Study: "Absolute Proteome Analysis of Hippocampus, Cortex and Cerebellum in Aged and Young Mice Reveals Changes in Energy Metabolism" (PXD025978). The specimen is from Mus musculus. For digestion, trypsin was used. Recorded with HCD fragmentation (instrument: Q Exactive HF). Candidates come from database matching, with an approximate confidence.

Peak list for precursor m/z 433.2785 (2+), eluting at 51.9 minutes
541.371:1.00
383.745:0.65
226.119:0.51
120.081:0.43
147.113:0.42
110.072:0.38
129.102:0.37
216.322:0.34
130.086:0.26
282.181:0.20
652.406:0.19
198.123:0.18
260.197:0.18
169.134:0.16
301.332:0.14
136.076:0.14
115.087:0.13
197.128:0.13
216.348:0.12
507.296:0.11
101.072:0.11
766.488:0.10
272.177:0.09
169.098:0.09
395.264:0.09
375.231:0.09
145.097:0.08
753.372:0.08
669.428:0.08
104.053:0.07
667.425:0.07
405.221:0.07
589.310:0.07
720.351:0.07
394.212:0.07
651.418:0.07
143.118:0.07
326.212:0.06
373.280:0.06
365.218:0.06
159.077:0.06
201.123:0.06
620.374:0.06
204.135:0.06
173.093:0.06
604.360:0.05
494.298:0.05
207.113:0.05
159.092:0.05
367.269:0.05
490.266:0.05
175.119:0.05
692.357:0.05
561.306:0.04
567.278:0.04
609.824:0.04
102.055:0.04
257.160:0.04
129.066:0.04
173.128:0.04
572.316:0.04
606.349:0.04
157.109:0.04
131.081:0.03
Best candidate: VPQPAILK
Confidence in the match: 99%
Modifications: none
Chemical formula: C41H72N10O10
Precursor mass error: -1.0 ppm
Explained intensity: 49%
Protein's organism: Mus musculus
Neutral mass: 864.542 Da
Peaks accounted for: imm Q 101.072 | y1-18 129.102 | y1-17 130.086 | y1 147.113 | a2 169.134 | b2 197.128 | y2 260.197 | int PAI 282.181 | y3 373.280 | y7-17(2+) 375.231 | y7(2+) 383.745 | int PAIL 395.264 | int PQPAI 507.296 | y5 541.371 | int PQPAIL 620.374 | y6-17 652.406 | y6 669.428 | y7 766.488